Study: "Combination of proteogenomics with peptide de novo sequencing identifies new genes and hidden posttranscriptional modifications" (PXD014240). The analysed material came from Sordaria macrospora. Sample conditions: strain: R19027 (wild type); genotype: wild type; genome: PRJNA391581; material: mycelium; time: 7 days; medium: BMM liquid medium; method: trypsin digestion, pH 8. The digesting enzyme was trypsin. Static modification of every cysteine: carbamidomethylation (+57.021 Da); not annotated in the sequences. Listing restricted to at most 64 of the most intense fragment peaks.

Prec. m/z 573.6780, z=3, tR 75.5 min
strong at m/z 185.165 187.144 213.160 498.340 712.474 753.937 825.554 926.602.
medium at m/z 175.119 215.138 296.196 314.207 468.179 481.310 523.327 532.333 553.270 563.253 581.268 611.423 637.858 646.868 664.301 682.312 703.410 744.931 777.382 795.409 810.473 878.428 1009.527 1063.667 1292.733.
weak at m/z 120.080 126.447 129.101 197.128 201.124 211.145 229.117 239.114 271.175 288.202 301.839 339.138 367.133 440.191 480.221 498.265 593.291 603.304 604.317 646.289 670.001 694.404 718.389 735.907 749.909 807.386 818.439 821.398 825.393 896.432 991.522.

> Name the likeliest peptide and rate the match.
VITLGGDHTITLPLLR
How sure: 0.99

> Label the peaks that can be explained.
mz,ion
175.12,y1
185.17,a2
187.14,internal IT-CO
197.13,internal IT-H2O
211.15,internal LP
213.16,b2
215.14,internal IT
239.11,internal HT
271.18,y2-NH3
288.20,y2
296.20,b3-H2O
314.21,b3
367.13,internal GGDH
481.31,y4-NH3
498.34,y4
523.33,b6-H2O
532.33,y9++
611.42,y5
637.86,y12-H2O++
646.87,y12++
694.40,y13-H2O++
703.41,y13++
712.47,y6
744.93,y14-H2O++
753.94,y14++
810.47,y15++
825.55,y7
926.60,y8
1063.67,y9
1292.73,y12

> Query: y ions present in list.
y1, y2, y4, y5, y6, y7, y8, y9, y12, y13, y14 and y15.

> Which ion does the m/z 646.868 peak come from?
The ion at m/z 646.868 is y12++, corresponding to the last 12 residues (GGDHTITLPLLR), charge 2+.

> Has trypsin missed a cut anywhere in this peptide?
Zero.